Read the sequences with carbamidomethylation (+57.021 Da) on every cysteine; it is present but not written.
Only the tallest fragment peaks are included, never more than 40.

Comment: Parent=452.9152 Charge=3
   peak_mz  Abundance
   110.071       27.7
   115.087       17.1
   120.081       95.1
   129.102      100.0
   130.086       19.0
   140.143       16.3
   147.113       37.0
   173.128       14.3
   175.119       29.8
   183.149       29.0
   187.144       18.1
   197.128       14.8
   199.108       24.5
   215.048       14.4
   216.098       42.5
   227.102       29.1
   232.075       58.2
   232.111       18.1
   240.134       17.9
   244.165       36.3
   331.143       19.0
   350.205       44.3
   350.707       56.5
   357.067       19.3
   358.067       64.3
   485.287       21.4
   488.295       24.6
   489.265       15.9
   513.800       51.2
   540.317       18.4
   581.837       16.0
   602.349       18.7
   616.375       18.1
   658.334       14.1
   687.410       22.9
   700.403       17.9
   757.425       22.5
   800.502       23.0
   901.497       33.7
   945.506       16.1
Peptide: ACVPELAK[GG]NIK - 99%
Formula: C58H101N17O18S
Precursor error: +0.5 ppm
Share of listed intensity explained: 29%
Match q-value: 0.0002
From protein: Malate dehydrogenase (A0A0F7STL3)
Species: Phaffia rhodozyma
Measured neutral mass: 1355.724 Da
Residues the ladder does not order: A1-C2, P4-E5, K8-I10
Peak labels:
- 129.102: y1-H2O
- 130.086: y1-NH3
- 147.113: y1
- 232.075: b2
- 331.143: b3
- 513.800: y8(2+)
- 616.375: y4
- 687.410: y5
- 800.502: y6

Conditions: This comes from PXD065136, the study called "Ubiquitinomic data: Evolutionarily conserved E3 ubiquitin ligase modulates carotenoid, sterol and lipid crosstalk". The sample under study is from Phaffia rhodozyma. Sample conditions: strain: CBS 6938; material: cells; time: 12 h culture; extract: K-ε-GG ubiquitin remnant peptide enrichment. Enzyme used for proteolysis: trypsin. The measurements used Q Exactive HF-X as the mass spectrometer and HCD for fragmentation.